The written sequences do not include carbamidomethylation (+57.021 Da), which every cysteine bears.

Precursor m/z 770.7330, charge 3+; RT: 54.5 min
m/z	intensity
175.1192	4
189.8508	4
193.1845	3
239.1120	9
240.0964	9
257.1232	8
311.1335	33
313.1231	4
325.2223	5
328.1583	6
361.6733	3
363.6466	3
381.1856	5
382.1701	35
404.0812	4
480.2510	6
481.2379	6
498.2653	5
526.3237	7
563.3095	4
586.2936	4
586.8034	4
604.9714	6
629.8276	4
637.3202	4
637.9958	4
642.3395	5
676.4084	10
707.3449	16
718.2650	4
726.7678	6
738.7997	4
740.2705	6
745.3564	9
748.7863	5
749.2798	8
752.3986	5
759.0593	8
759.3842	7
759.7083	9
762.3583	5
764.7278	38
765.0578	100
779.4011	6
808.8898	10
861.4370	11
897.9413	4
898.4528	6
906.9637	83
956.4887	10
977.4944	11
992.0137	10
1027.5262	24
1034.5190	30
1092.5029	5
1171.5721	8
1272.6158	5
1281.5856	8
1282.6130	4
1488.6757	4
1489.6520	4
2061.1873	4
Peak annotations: 765.0578 -> prec-NH3+++, 906.9637 -> y17++, 764.7278 -> prec-H2O+++, 382.1701 -> b4-NH3, 311.1335 -> b3-NH3, 1034.5190 -> y10, 1027.5262 -> y20++, 977.4944 -> y9, 992.0137 -> y19++, 956.4887 -> y18++, 808.8898 -> y15++, 676.4084 -> y6, 240.0964 -> b2-NH3, 239.1120 -> b2-H2O, 257.1232 -> b2, 1171.5721 -> y11, 481.2379 -> b5-NH3, 480.2510 -> b5-H2O, 328.1583 -> b3, 898.4528 -> y17-NH3++, 642.3395 -> int(PVKSET), 498.2653 -> b5, 325.2223 -> int(PVK), 381.1856 -> b4-H2O, 1272.6158 -> y12, 586.2936 -> y11++, 897.9413 -> y17-H2O++, 1488.6757 -> y14, 175.1192 -> y1, 629.8276 -> b12-H2O++
Suggested sequence: QQAAVPVKSETHGGEDVAIFAR (99%)
Mods: none | Elemental formula: C100H160N30O33 | Theoretical neutral mass: 2309.1764 Da | Cleavages seen: 12 of 21 | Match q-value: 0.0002 | Measured neutral mass: 2309.177 Da | Order not fixed by the main ion series: P6-V7, S9-E10, G14-D16, V17-A21

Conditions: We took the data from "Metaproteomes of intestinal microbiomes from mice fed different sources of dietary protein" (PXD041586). Fecal pellets bead-beaten in SDT buffer, FASP with trypsin digestion; 600 ng peptides on 75 cm C18 EASY-Spray column, 140-min gradient, Q Exactive HF data-dependent acquisition; spectral counting. Recorded for this sample: strain: C57BL/6J; material: feces; treatment: 20% casein protein diet. The proteins had been digested by trypsin. Instrument: Q Exactive HF (fragmentation by HCD).